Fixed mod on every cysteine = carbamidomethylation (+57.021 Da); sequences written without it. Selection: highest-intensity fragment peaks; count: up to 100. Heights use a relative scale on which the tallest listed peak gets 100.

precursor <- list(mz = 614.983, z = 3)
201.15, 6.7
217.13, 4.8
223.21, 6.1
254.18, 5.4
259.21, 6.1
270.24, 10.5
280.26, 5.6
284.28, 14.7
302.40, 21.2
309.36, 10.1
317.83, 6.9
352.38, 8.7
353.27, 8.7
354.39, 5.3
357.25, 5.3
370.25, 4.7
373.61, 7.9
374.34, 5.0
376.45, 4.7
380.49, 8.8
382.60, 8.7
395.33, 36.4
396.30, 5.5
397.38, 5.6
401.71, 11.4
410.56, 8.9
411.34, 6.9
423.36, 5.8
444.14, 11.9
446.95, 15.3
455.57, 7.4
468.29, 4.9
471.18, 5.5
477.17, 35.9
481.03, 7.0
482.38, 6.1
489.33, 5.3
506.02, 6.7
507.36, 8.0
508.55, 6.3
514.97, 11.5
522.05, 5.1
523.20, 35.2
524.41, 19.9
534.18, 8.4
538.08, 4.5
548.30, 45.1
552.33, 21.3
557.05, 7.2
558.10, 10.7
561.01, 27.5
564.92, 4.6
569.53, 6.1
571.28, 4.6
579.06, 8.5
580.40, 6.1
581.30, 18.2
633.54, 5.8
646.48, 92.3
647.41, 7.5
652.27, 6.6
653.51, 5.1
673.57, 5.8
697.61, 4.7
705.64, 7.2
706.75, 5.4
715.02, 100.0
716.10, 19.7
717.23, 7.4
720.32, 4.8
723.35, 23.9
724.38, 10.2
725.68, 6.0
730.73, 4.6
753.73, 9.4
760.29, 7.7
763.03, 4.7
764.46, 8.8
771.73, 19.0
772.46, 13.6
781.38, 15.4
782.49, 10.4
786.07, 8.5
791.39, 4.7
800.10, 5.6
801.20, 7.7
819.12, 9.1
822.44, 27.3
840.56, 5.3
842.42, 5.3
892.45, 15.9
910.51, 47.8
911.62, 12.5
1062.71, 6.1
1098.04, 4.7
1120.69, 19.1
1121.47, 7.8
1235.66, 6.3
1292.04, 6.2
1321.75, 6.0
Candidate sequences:
- SLTLHGNPIEEEKGYR (very high)
Elemental formula: C80H127N23O27
Measured neutral mass: 1841.927 Da
Residues whose order the peaks leave open: S1-L2, G6-N7, P8-I9, Y15-R16
Annotated peaks:
201.15 b2
284.28 b3-H2O
302.40 b3
395.33 y3
396.30 y3 iso1
397.38 b4-H2O
401.71 b8-H2O^2+
477.17 y12^3+
514.97 y13^3+
523.20 y4
548.30 y14^3+
552.33 b5
561.01 y9^2+
581.30 a6
646.48 y11^2+
715.02 y12^2+
723.35 b7
724.38 b7 iso1
753.73 b14^2+
764.46 y6-NH3
771.73 y13^2+
781.38 y6
892.45 y7-H2O
910.51 y7
911.62 y7 iso1
1062.71 b10
1120.69 y9

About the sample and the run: The sample under study is from Sus scrofa domesticus. Sample conditions: strain: Pietrain; material: epididymal spermatozoa; health: mature fertile; fraction: gel band 15; extract: SDS extraction, SDS-PAGE in-gel tryptic digest. The proteins underwent trypsin digestion. Setup: LTQ Orbitrap Velos, CID. Fragments were measured at unit resolution, so match them within 0.5 m/z.